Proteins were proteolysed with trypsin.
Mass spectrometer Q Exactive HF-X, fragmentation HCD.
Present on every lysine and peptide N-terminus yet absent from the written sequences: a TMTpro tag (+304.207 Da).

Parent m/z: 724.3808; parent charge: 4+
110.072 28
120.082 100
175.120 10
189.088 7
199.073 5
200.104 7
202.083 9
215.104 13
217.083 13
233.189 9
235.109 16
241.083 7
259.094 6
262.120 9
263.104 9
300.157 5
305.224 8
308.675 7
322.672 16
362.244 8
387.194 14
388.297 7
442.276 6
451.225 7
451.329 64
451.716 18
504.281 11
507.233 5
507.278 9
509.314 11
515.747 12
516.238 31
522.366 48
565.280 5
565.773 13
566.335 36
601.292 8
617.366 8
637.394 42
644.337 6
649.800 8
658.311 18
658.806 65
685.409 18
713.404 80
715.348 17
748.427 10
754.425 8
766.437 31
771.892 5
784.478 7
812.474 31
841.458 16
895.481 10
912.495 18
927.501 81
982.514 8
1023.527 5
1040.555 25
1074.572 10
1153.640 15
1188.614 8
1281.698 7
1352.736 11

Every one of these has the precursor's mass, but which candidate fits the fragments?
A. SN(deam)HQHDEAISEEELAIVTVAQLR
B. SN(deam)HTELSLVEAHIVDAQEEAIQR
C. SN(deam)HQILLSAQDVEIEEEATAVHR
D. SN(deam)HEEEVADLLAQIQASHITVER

Candidate D.

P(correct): 0.98
Identified fragments: 175.12 -> y1, 504.28 -> y4, 617.37 -> y5, 754.43 -> y6, 841.46 -> y7, 912.50 -> y8, 1040.56 -> y9, 1153.64 -> y10, 1281.70 -> y11, 1352.74 -> y12, 507.28 -> b2, 644.34 -> b3, 322.67 -> b3(2+), 387.19 -> b4(2+), 451.72 -> b5(2+), 516.24 -> b6(2+), 565.77 -> b7(2+), 601.29 -> b8(2+), 658.81 -> b9(2+), 715.35 -> b10(2+), 771.89 -> b11(2+), 1023.53 -> y9-NH3, 507.23 -> b6-H2O(2+), 649.80 -> b9-H2O(2+), 300.16 -> int. EVA, 110.07 -> H immonium